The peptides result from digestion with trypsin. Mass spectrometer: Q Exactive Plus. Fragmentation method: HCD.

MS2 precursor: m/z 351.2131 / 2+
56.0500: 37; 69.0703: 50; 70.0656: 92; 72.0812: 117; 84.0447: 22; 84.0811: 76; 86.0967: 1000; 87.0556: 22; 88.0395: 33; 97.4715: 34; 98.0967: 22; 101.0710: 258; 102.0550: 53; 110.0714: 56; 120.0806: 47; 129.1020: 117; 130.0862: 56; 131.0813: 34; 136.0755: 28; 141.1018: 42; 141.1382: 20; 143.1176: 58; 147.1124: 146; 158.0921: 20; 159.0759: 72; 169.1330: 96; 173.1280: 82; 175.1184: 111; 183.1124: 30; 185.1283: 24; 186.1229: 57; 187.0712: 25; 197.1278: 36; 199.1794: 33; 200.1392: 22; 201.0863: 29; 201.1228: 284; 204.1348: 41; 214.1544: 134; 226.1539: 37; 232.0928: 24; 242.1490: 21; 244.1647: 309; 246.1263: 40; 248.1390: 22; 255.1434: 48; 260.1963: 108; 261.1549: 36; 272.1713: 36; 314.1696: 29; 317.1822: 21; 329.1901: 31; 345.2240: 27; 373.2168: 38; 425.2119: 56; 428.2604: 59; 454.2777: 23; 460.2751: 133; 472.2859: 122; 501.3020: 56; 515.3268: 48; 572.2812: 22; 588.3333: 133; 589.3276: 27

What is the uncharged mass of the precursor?
Taking the proton mass 1.00728 off the m/z and then multiplying by 2 gives 700.412 Da.

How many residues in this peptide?
A total of 7 residues.

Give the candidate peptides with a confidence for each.
  ISSGLPK	0.90

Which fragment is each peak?
147.1124 (y1); 244.1647 (y2); 501.3020 (y5); 588.3333 (y6); 201.1228 (b2); 129.1020 (y1-H2O); 130.0862 (y1-NH3); 226.1539 (y2-H2O); 242.1490 (y5-H2O^2+); 183.1124 (b2-H2O); 173.1280 (a2); 232.0928 (int(SSG)); 70.0656 (imm. P); 84.0811 (imm. K-NH3); 86.0967 (imm. L/I)

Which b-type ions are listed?
b2.

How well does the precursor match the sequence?
Calc. m/z 351.2132, error -0.4 ppm.

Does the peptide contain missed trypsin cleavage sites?
Missed sites: 0.

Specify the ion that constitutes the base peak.
At m/z 86.0967 the ion is imm. L/I, which denotes the immonium ion of leucine or isoleucine.